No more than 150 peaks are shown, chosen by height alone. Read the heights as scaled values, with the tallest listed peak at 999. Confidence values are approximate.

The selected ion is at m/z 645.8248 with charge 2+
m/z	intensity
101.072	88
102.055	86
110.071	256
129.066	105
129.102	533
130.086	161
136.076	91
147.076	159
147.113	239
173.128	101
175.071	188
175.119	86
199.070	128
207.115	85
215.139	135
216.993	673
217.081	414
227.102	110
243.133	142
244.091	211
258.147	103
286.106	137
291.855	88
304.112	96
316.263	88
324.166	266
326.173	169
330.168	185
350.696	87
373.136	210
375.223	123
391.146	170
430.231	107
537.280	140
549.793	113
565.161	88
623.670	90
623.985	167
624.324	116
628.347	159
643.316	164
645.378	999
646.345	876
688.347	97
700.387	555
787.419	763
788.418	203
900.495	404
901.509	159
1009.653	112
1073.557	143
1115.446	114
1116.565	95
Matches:
#1 SSSELSPEVVEK, secure
Mods: none
Formula: C54H91N13O23
Calculated monoisotopic mass: 1289.6351 Da
Mass error: -0.0 ppm
Backbone bonds with an ion: 6 of 11
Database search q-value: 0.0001
Protein: Serine/arginine repetitive matrix protein 2 (Srrm2, Q8BTI8)
Residues: 1338-1349
Protein's organism: Mus musculus
Identified fragments:
| m/z | ion |
|---|---|
| 102.06 | imm E |
| 129.10 | y1-H2O |
| 130.09 | y1-NH3 |
| 147.08 | a2 |
| 147.11 | y1 |
| 175.07 | b2 |
| 244.09 | b3-H2O |
| 258.15 | y2-H2O |
| 304.11 | SSE internal |
| 326.17 | PEV internal |
| 350.70 | y6 2+ |
| 373.14 | b4-H2O |
| 375.22 | y3 |
| 391.15 | b4 |
| 549.79 | y10-H2O 2+ |
| 700.39 | y6 |
| 787.42 | y7 |
| 788.42 | y7 iso1 |
| 900.50 | y8 |
| 1116.57 | y10 |

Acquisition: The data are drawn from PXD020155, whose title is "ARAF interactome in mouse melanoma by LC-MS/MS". Material from Mus musculus was analysed. Experimental condition: strain: NRAS-mutated mouse melanoma cells; material: cultured melanoma cells; medium: HAM F-12 with 10% fetal bovine serum; extract: anti-ARAF immunoprecipitation, on-bead tryptic digest. Digestion protease: trypsin. The spectra come from Q Exactive HF-X, and fragmentation was by HCD.